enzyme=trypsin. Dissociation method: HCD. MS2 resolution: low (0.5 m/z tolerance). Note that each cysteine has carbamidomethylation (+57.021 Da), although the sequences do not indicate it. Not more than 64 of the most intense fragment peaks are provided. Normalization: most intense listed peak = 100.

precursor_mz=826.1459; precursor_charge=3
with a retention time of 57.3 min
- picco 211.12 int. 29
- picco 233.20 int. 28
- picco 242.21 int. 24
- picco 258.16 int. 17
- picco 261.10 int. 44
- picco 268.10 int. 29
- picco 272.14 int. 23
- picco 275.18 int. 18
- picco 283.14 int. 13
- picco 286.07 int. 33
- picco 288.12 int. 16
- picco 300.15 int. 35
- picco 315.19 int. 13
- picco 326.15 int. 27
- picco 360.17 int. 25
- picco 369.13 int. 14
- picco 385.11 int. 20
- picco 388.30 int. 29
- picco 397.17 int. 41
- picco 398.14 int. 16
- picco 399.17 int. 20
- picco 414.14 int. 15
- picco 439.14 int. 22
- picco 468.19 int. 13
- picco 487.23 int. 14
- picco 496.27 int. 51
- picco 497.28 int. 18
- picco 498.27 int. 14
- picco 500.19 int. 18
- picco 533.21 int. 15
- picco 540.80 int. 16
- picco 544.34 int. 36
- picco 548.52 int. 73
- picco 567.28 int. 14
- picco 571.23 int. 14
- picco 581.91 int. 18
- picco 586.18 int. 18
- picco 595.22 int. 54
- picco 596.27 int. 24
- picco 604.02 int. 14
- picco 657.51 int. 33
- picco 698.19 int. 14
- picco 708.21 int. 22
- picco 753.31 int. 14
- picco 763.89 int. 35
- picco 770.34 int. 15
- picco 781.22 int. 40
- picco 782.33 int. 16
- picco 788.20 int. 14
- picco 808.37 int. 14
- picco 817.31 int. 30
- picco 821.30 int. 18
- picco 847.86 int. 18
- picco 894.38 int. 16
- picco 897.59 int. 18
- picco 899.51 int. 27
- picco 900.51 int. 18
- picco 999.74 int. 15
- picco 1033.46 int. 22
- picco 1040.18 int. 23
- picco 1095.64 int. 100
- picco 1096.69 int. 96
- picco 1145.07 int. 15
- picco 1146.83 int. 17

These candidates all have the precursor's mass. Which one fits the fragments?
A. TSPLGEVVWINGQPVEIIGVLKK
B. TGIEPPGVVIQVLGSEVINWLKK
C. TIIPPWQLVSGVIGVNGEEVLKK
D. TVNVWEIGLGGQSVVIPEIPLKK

Option A: TSPLGEVVWINGQPVEIIGVLKK. Compare the matched b and y ions: 15 for A, 7 for B, 5 for C and 6 for D.

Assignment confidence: confident
Fragment annotation: y10 = 1095.64, y10^2 = 548.52, y5 = 544.34, y6 = 657.51, b3 = 286.07, b3-H2O = 268.10, y3 = 388.30, y8 = 899.51, b4 = 399.17, y8 isotope = 900.51, y2 = 275.18, y2-NH3 or a3 = 258.16, y13^2 = 698.19, y4 = 487.23, b6-H2O = 567.28